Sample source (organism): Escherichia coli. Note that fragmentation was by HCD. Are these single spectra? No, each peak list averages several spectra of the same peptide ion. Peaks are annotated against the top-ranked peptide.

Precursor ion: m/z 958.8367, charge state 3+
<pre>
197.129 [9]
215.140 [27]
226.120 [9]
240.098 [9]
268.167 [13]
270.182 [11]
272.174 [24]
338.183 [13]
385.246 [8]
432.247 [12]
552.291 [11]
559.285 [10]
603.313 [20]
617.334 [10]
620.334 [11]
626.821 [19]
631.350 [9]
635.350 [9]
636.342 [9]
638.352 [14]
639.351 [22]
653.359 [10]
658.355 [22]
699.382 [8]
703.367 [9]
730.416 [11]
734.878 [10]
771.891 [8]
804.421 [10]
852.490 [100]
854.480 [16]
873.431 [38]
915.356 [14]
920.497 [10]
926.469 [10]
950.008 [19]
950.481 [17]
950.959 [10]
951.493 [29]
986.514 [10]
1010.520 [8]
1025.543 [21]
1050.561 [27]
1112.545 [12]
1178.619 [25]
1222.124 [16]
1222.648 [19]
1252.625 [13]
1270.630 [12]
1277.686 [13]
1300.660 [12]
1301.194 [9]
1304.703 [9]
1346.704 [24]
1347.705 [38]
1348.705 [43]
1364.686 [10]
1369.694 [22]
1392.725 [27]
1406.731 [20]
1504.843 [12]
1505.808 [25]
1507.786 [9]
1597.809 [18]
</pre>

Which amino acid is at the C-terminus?
That is lysine (K).

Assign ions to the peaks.
* 432.247 = y4
* 703.367 = y6 +RD
* 804.421 = y7 +T
* 951.493 = y8 +F
* 1050.561 = y9 +V
* 1178.619 = y10 +Q
* 1277.686 = y11 +V
* 639.351 = y11++
* 1392.725 = y12 +D
* 1505.808 = y13 +I
* 920.497 = y26+++
* 559.285 = b5
* 658.355 = b6 +V
* 926.469 = b9 +PNG
* 1025.543 = b10 +V
* 1112.545 = b11 +S
* 1270.630 = b13 +GT
* 1369.694 = b14 +V
* 1597.809 = b16 +ID
* 1222.124 = b23++
* 1364.686 = b26++ +GVE
* 873.431 = y16-NH3++
* 1252.625 = b13-H2O
* 626.821 = b13-H2O++

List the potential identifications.
DSSLRVPNGVSGTVIDVQVFTRDGVEK (almost certain, 99%)